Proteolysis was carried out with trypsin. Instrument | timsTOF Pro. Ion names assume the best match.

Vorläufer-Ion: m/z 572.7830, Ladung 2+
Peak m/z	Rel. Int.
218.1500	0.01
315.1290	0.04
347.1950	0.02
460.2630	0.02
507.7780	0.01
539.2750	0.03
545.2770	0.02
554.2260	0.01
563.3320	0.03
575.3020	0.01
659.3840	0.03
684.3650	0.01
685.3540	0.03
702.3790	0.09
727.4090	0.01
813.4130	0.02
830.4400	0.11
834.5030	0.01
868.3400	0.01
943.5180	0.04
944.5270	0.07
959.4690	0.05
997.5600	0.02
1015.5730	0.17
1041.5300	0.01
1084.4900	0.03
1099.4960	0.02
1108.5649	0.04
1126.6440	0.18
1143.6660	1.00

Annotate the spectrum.
y(2) +AK at 218.1500 | y(3) +E at 347.1950 | y(6) +QNL at 702.3790 | y(7) +Q at 830.4400 | y(8) +E at 959.4690 | b(3) +ANE at 315.1290 | y(6)-H2O at 684.3650 | y(6)-NH3 at 685.3540 | y(7)-NH3 at 813.4130 | b(5)-NH3 at 554.2260

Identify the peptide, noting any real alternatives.
ANEQQNLEAK 99%